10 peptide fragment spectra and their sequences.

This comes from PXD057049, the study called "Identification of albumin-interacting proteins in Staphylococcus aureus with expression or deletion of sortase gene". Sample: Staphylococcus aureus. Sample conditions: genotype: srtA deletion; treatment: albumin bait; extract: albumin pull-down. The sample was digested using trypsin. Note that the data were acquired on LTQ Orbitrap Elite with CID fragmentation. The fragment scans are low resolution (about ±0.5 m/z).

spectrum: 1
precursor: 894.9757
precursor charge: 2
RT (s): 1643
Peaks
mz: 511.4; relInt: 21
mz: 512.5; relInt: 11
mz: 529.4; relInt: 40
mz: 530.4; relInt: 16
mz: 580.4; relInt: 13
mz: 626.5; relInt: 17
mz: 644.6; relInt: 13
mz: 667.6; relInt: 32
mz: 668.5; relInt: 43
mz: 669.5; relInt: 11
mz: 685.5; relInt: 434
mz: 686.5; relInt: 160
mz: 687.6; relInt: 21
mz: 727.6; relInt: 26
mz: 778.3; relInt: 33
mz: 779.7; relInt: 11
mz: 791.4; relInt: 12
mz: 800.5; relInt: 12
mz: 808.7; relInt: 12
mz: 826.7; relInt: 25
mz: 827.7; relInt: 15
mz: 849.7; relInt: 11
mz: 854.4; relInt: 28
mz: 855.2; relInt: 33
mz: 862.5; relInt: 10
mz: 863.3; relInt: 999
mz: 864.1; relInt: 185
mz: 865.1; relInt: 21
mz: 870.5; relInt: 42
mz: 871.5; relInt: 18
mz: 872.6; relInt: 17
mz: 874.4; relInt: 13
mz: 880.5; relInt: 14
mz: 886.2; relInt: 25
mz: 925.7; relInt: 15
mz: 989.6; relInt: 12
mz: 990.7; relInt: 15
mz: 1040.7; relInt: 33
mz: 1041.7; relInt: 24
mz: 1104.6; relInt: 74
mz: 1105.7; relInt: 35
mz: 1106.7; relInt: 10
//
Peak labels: y5-NH3 668.5, y5-NH3 isotope 669.5, y5 685.5, y5 isotope 686.5, precursor-H2O^2+ 886.2, b10 1104.6, b10 isotope 1105.7
Top candidate: SM[Oxidation]PQALFVVDPRKER 90%
Formula: C78H129N23O23S
Share of listed intensity explained: 30%
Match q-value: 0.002
Precursor neutral mass: 1787.937 Da
Residues whose order the peaks leave open: S1-D10, P11-R15

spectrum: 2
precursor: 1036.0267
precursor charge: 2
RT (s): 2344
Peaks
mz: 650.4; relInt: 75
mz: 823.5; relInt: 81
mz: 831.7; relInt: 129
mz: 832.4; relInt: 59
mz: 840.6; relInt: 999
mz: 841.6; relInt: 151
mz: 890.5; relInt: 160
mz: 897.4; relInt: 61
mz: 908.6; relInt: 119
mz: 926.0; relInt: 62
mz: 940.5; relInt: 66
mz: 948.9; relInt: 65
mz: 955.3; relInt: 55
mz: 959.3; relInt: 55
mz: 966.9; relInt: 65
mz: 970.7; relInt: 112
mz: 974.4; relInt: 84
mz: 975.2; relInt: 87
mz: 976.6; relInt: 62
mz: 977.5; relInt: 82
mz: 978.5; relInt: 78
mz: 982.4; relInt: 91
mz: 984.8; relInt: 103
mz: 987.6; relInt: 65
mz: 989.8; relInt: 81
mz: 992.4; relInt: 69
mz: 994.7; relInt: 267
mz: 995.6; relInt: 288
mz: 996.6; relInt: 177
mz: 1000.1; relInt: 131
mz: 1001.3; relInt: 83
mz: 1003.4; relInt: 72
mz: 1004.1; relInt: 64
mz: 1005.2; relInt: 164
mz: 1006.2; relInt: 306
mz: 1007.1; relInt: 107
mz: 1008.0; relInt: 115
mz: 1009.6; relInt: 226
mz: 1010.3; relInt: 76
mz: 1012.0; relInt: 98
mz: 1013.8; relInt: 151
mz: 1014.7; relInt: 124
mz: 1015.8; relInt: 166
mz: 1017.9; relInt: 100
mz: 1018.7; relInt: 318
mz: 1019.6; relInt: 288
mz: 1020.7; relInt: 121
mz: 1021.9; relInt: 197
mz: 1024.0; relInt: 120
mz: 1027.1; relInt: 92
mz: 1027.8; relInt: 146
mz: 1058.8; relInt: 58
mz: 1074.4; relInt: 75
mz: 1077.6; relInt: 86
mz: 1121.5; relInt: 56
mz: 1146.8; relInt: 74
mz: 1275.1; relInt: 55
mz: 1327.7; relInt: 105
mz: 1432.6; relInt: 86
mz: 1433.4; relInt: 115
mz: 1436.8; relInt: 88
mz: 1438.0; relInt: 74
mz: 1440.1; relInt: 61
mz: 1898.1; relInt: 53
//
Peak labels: y5 650.4, y14^2+ 840.6, y7-NH3 890.5, y8-H2O 976.6, y8-NH3 977.5, y8 994.7, precursor-H2O^2+ 1027.1, b9 1077.6
Top candidate: YLDLITNEDSTRTFINR 90%
Formula: C90H143N25O31
Share of listed intensity explained: 23%
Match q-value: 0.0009
Precursor neutral mass: 2070.039 Da
Residues whose order the peaks leave open: Y1-D3, L4-D9, S10-R12, T13-R17

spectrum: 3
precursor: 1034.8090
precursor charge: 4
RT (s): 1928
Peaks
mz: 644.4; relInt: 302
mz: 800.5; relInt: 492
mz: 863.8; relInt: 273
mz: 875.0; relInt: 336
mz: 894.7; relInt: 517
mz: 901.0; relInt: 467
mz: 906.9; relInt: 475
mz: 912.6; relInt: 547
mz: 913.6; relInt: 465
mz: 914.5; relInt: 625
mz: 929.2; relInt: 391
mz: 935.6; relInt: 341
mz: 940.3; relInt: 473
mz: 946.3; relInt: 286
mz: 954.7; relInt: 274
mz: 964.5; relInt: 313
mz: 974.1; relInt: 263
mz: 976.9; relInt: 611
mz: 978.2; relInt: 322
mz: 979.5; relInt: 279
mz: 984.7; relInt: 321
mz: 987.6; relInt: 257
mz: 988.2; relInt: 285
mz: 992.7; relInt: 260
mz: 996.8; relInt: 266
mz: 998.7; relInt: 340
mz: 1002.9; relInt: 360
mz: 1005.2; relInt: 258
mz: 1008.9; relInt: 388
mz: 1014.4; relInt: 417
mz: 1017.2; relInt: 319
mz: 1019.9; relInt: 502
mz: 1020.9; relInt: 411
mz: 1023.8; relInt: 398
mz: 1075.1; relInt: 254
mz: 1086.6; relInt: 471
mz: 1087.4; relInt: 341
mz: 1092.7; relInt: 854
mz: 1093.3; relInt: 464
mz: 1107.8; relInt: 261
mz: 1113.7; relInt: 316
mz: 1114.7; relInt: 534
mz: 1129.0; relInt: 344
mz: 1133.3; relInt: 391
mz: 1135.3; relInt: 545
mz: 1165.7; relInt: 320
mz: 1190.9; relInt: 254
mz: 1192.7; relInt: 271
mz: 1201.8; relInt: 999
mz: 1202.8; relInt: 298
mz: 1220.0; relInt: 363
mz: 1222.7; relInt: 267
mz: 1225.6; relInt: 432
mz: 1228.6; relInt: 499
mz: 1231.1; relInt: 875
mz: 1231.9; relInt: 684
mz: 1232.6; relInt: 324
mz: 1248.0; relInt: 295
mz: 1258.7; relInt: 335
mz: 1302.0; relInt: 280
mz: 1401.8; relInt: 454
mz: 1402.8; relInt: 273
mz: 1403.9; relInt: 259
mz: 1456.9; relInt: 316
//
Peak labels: y6 644.4, y8 800.5, y9 914.5, b27^3+ 946.3, b28^3+ 979.5, y11 1114.7, y33^3+ 1135.3, b23^2+ 1190.9, y35^3+ 1192.7, y12 1201.8, y12 isotope 1202.8, b24^2+ 1248.0, b12 1258.7, y14 1401.8, y14 isotope 1402.8
Top candidate: AYLVDTAKPTPTPTPKPSTPTTNNKLTVSSLNGVAQINAK 90%
Formula: C182H303N49O60
Share of listed intensity explained: 25%
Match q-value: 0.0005
Precursor neutral mass: 4135.207 Da
Residues whose order the peaks leave open: A1-D5, T6-A7, K8-T12, P13-N23, K25-L26, S30-L31, G33-V34, A35-K40

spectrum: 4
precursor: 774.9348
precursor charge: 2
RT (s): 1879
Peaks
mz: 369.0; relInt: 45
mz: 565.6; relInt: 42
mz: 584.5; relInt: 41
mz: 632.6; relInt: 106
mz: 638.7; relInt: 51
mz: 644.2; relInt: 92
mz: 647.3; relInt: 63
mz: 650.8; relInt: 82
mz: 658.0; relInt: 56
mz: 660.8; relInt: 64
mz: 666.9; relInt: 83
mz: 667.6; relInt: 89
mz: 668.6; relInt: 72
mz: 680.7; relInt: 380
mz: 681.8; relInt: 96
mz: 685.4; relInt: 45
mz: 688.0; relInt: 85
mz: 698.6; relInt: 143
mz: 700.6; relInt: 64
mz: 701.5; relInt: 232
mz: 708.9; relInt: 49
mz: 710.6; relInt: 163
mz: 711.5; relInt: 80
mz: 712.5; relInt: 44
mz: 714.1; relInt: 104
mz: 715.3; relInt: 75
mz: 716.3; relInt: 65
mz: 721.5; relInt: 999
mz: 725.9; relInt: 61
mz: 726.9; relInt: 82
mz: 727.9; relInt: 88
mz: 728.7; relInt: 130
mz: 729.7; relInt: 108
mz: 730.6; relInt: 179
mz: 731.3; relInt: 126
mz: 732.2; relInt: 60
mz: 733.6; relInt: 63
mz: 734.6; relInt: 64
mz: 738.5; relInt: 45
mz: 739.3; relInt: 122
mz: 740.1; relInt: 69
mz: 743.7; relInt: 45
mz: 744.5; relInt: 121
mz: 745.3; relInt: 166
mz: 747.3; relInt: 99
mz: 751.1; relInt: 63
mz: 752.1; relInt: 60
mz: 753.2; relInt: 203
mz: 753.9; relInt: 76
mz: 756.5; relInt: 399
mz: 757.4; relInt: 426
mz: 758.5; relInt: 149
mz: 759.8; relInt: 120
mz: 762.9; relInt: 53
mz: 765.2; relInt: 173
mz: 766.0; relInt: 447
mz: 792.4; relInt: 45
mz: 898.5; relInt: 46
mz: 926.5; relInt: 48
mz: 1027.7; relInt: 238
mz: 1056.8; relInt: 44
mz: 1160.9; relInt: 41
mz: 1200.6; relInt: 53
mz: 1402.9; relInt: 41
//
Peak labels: y11^2+ 650.8, y12^2+ 701.5, y6 757.4, y6 isotope 758.5, precursor-H2O^2+ 766.0, b7 792.4, y9 1056.8, b12 1402.9
Top candidate: FTDEALDILKQKK 90%
Formula: C70H117N17O22
Share of listed intensity explained: 19%
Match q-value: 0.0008
Precursor neutral mass: 1547.855 Da
Residues whose order the peaks leave open: D3-E4, A5-D7, I8-K12

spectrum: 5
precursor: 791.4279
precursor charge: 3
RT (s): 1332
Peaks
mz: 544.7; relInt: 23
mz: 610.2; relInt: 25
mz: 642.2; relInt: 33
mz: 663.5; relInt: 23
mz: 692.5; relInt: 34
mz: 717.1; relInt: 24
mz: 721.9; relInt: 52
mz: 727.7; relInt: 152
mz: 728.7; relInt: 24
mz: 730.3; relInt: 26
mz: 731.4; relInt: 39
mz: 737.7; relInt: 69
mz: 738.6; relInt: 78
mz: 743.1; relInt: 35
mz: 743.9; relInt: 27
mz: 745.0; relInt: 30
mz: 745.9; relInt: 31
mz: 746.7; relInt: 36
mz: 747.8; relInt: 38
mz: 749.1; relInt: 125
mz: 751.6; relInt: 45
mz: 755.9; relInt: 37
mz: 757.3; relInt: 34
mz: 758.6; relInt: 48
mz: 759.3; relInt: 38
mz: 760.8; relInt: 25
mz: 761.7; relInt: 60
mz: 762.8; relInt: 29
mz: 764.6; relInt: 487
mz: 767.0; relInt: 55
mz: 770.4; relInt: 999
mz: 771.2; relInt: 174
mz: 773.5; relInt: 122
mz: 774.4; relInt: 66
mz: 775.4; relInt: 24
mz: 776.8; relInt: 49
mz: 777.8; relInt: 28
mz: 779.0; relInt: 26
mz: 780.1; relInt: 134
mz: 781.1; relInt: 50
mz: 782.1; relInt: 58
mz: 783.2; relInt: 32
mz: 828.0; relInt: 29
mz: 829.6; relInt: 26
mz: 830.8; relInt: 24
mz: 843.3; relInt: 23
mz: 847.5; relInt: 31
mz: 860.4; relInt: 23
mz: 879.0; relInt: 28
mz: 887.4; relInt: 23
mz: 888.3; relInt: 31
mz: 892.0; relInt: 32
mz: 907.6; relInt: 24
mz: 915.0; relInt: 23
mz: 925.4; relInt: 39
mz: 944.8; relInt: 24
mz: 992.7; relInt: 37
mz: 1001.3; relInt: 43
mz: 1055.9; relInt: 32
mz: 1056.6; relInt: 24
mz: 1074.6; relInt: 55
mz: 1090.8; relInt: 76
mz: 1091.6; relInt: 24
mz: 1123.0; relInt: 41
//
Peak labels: y19^3+ 749.1, y7 847.5
Top candidate: KPM[Oxidation]ILPVIM[Oxidation]KVNEQKESNNK 90%
Formula: C102H178N28O32S2
Share of listed intensity explained: 4%
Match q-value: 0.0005
Precursor neutral mass: 2371.262 Da
Residues whose order the peaks leave open: P2-E13, Q14-K20

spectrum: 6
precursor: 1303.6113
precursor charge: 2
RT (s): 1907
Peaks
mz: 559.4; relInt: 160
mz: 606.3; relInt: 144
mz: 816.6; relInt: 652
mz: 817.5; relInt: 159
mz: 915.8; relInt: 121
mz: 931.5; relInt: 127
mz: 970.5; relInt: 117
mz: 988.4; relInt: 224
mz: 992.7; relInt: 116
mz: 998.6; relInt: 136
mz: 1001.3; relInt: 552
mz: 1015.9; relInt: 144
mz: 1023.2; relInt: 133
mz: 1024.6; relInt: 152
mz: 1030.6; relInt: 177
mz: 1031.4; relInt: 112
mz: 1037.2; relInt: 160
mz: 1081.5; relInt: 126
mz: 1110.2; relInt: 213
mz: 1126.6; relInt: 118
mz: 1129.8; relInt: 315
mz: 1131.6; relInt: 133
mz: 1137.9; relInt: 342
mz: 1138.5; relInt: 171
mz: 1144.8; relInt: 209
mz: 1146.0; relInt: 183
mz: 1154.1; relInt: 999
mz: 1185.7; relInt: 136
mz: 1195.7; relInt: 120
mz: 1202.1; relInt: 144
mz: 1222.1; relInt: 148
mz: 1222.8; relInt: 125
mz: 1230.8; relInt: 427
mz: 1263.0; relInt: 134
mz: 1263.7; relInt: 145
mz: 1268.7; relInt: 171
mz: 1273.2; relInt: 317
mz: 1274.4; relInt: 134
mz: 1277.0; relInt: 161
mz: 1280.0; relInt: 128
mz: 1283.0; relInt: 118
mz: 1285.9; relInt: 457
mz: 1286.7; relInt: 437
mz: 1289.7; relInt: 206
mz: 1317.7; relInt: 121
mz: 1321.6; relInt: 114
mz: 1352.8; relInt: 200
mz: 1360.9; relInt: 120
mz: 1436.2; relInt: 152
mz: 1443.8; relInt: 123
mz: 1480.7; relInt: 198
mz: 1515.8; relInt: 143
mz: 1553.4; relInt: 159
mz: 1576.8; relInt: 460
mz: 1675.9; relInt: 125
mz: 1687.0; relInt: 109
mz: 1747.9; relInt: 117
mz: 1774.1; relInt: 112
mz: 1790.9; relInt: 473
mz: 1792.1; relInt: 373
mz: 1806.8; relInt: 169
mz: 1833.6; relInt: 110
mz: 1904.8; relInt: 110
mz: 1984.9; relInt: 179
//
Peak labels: y5 559.4, b5 606.3, y7 816.6, y7 isotope 817.5, y8 931.5, a9 970.5, b9 998.6, y18^2+ 1001.3, b18^2+ 1024.6, y9 1030.6, y9 isotope 1031.4, b10 1126.6, y21-H2O^2+ 1144.8, b22^2+ 1230.8, b11 1289.7, y12 1317.7, y13 1480.7, b14 1576.8, b15 1675.9, b16 1790.9, b16 isotope 1792.1
Top candidate: WNPAHPGTHQYATDVDWANINAK 99%
Formula: C117H164N34O35
Share of listed intensity explained: 39%
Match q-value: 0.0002
Precursor neutral mass: 2605.208 Da
Residues whose order the peaks leave open: W1-H5, P6-H9, A12-D14, W17-A18, N19-A22

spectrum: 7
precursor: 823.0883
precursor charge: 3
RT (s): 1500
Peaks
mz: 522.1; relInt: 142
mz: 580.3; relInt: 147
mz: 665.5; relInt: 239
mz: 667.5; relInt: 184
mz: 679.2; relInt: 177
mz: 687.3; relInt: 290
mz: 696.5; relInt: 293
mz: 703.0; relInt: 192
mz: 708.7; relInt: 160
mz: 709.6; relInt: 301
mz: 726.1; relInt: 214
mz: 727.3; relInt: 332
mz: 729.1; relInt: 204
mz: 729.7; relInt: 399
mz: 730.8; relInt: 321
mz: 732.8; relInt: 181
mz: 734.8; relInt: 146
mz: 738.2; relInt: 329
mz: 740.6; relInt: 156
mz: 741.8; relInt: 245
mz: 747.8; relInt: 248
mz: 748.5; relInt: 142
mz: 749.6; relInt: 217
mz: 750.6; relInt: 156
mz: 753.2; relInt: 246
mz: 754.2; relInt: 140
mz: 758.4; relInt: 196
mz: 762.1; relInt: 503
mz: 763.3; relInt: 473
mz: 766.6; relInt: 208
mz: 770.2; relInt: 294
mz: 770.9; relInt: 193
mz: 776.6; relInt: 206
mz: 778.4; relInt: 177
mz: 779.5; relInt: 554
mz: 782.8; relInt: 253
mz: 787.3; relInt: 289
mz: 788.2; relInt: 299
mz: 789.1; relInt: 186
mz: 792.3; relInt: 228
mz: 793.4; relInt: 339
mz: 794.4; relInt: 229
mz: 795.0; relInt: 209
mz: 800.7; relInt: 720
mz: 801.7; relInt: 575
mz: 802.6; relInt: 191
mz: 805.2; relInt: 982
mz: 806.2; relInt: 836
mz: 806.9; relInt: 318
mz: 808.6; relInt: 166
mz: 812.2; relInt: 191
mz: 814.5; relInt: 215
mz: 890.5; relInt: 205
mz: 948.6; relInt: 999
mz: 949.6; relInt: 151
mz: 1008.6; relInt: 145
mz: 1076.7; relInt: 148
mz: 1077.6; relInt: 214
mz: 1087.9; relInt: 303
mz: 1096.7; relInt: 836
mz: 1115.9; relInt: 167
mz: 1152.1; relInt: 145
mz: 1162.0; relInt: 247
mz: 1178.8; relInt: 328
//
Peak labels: y5 665.5, y12^2+ or b12^2+ 696.5, y13^2+ 753.2, y8 948.6, y8 isotope 949.6, y9 or b9 1076.7
Top candidate: IYSNKNNELITTQPADFEKNK 90%
Formula: C108H171N29O37
Share of listed intensity explained: 11%
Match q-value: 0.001
Precursor neutral mass: 2466.243 Da
Residues whose order the peaks leave open: I1-E8, L9-Q13, P14-D16, F17-K21

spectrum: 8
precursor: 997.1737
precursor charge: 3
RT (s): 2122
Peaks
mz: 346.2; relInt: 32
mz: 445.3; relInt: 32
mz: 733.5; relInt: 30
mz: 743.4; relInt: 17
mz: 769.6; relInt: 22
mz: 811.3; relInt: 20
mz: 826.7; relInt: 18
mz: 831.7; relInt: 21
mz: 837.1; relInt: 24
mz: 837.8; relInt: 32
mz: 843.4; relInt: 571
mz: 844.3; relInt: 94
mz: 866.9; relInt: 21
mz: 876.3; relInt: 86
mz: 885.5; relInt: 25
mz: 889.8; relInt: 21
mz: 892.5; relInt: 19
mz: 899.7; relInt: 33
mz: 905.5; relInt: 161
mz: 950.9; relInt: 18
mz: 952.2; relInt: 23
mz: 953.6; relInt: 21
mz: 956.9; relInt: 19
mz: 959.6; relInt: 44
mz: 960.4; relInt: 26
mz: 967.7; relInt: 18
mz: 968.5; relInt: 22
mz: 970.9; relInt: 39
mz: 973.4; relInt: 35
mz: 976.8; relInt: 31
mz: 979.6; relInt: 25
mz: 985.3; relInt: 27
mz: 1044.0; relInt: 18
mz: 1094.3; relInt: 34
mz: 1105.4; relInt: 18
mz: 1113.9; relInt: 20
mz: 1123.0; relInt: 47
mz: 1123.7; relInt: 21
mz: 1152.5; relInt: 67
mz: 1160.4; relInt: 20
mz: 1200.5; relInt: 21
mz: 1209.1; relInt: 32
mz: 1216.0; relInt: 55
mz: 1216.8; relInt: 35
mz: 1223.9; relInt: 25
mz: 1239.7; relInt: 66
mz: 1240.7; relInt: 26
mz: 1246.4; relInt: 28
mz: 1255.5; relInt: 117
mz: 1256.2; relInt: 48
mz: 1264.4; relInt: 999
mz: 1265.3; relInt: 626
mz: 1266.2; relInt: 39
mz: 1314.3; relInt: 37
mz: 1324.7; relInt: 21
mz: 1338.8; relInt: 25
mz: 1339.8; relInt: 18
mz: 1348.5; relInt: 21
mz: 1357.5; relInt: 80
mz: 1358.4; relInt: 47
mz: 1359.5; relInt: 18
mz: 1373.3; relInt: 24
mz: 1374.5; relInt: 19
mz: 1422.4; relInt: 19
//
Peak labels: b3-H2O 346.2, b4-H2O 445.3, y16^2+ 769.6, y24^3+ 843.4, b16^2+ or y25^3+ 876.3, y26^3+ 905.5, y21^2+ 1094.3, y11 1152.5, y12 1239.7, y12 isotope 1240.7, y24-H2O^2+ or y24-NH3^2+ 1255.5, y24^2+ 1264.4, y13 1338.8, y13 isotope 1339.8, y26^2+ 1357.5
Top candidate: LYSVPWGTYKQEAGAVSGTGNQTFKATK 90%
Formula: C135H205N35O42
Share of listed intensity explained: 54%
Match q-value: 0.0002
Precursor neutral mass: 2988.499 Da
Residues whose order the peaks leave open: L1-Y2, S3-V4, P5-G7, T8-E12, A13-A15, G18-K28

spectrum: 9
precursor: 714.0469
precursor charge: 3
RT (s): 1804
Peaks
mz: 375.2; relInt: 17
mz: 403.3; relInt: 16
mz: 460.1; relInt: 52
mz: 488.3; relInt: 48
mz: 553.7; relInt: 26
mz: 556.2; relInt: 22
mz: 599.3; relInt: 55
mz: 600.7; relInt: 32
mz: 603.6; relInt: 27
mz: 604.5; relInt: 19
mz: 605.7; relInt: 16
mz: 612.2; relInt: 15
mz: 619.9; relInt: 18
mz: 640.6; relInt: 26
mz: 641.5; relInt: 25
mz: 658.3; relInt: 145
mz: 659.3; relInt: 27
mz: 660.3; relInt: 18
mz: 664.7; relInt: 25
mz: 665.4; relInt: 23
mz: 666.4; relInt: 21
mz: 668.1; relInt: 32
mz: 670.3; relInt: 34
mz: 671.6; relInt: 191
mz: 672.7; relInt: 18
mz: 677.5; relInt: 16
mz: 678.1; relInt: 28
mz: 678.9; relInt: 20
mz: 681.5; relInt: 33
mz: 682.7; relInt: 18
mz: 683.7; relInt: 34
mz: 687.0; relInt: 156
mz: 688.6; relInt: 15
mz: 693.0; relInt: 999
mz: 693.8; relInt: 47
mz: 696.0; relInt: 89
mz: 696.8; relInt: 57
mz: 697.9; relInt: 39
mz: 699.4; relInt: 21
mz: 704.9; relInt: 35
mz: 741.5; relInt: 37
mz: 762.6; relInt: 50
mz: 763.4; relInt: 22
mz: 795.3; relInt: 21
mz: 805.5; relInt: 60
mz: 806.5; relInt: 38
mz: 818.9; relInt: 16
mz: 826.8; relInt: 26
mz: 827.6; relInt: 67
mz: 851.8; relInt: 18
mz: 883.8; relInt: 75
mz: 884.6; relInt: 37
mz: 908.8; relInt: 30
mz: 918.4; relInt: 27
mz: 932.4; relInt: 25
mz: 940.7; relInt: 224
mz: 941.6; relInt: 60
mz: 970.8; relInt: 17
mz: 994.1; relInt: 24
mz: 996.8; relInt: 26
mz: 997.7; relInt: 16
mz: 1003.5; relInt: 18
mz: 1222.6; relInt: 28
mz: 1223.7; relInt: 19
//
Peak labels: b5-H2O 599.3, y6 658.3, y6 isotope 659.3, y13^2+ 762.6, y7 805.5, y7 isotope 806.5, y8 918.4, y16^2+ 940.7, b10 1222.6, b10 isotope 1223.7
Top candidate: M[Oxidation]LNLENKTYVIM[Oxidation]GIANKR 99%
Formula: C92H158N26O28S2
Share of listed intensity explained: 19%
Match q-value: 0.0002
Precursor neutral mass: 2139.119 Da
Residues whose order the peaks leave open: M1-L2, N3-E5, N6-V10, G13-R18

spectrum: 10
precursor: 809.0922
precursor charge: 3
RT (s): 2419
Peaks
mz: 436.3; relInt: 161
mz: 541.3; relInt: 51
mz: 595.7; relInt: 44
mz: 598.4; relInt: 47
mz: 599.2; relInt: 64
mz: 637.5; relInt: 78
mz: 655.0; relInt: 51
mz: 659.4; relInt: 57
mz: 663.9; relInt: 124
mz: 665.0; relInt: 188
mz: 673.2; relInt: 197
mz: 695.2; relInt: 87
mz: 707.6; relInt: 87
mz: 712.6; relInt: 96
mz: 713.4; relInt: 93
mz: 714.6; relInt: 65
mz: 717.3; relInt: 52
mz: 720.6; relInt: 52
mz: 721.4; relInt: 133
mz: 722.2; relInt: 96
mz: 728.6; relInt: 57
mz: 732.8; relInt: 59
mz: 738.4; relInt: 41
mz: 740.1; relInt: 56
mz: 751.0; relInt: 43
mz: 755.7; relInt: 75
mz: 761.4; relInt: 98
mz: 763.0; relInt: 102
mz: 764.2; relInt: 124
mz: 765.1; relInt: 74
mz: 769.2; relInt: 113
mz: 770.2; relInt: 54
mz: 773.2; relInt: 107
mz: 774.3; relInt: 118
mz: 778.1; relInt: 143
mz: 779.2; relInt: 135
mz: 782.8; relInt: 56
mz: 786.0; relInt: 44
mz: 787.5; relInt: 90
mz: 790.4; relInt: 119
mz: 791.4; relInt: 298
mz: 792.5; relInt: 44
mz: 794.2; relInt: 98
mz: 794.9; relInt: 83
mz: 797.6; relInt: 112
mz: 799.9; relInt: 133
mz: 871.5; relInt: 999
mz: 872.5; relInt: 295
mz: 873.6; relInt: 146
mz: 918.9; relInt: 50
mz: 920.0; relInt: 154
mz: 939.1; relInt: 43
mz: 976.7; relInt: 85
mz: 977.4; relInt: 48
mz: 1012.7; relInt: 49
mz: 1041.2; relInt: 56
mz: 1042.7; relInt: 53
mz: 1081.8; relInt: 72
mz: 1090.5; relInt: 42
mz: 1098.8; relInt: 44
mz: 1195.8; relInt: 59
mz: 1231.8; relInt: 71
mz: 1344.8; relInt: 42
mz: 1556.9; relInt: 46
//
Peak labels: y7^2+ 436.3, y9^2+ 541.3, y10^2+ 598.4, y5 637.5, y11^2+ 655.0, b12-H2O^2+ or b18^3+ 663.9, b12^2+ 673.2, b13^2+ 721.4, y12^2+ 728.6, y19^3+ 761.4, y6 774.3, b14^2+ 778.1, y7 871.5, y7 isotope 872.5, y15^2+ 920.0, y16^2+ 976.7, y17^2+ 1041.2, y9 1081.8, y10 1195.8, b12 1344.8
Top candidate: SGSIENPREFINPLPHISYVR 99%
Formula: C109H169N31O32
Share of listed intensity explained: 45%
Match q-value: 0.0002
Precursor neutral mass: 2424.255 Da
Residues whose order the peaks leave open: S1-G2, S3-I4, P7-E9, I17-R21